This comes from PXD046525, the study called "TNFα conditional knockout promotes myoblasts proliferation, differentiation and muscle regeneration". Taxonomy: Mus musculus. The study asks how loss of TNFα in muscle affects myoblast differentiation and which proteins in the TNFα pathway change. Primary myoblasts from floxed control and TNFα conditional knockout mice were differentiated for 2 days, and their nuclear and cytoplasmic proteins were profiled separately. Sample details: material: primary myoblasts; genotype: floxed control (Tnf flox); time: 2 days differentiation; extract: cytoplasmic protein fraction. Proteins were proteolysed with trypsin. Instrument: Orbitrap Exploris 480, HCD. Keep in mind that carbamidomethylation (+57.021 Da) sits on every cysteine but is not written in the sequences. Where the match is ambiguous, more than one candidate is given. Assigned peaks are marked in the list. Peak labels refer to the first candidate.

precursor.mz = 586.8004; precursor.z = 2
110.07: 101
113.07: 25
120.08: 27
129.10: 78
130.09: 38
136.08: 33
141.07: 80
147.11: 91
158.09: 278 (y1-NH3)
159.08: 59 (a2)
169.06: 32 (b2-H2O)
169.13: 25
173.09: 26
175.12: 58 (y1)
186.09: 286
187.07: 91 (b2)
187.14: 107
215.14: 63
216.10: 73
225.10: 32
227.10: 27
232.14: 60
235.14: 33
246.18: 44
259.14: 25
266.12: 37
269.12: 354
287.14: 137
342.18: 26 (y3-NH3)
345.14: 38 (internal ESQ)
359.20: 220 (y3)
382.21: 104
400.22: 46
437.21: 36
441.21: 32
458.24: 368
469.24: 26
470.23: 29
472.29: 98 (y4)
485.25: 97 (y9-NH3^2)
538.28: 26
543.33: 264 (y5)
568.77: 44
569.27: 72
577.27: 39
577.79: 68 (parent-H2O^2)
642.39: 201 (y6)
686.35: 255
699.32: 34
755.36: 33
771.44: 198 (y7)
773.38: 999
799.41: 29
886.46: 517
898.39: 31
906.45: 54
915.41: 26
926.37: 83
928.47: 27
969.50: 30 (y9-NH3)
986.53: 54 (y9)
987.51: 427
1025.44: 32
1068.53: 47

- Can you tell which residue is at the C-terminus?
  R, that is, arginine.

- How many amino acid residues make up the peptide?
  Length: 11 residues.

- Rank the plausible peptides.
  GESQEVALPSR (99%)

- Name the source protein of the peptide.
  AHNAK nucleoprotein 2 (Ahnak2, A0A7N9VR94), residues 3200 to 3210.

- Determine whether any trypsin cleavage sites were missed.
  It has none.

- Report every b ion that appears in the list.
  b2.